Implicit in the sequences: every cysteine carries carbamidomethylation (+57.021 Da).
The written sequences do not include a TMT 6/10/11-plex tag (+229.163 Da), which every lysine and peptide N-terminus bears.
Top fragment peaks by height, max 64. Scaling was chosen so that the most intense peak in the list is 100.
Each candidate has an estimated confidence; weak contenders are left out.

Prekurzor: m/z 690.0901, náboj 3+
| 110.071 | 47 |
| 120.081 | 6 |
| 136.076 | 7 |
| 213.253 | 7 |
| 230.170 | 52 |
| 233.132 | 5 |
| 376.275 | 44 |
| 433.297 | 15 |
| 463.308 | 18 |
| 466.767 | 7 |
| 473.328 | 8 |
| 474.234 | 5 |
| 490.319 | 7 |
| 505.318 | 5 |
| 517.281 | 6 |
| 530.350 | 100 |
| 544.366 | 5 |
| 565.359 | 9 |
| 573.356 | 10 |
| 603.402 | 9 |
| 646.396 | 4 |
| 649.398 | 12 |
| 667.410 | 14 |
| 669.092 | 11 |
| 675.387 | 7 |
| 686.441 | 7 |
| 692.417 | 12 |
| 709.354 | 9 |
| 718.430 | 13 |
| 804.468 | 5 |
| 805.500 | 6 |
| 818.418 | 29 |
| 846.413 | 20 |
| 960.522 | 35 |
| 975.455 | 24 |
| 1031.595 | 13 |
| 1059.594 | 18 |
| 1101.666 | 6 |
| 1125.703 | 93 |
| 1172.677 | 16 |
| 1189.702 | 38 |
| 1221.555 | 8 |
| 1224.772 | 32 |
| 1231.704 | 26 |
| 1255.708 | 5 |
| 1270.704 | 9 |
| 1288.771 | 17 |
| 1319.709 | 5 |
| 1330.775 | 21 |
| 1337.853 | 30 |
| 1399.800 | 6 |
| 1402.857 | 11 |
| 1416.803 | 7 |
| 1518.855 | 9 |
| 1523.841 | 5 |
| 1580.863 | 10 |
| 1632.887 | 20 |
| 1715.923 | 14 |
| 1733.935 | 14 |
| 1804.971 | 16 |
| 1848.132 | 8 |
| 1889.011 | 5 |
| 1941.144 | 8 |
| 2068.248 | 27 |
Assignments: {"530.350": "y3", "1125.703": "b6-CH4SO", "230.170": "intact tag", "110.071": "imm(H)", "376.275": "y1", "1189.702": "b6", "1224.772": "b7-CH4SO", "1337.853": "b8-CH4SO", "2068.248": "precursor", "1288.771": "b7", "1172.677": "b6-NH3", "433.297": "y2", "667.410": "y4", "649.398": "y4-H2O"}
Putative peptide: KQM[+15.9949]VIDVLHPGK
ID confidence: strong
Alternatives: none
Chemical formula: C85[13C]12H165N20[15N]3O23S
Mass error: +0.1 ppm
Bonds covered: 6 of 11
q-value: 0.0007
Species: Homo sapiens

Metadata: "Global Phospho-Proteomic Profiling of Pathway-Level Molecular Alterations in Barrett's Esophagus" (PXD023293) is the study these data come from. Organism(s): Homo sapiens. Recorded for this sample: material: esophageal biopsy; multiplexed: Barrett's esophagus, paired adjacent normal and non-Barrett's control biopsies. Enzyme: trypsin. Acquisition instrument: Q Exactive HF-X. Peaks come from MaxQuant's processed lists, in which most multiply charged fragments are given as 1+.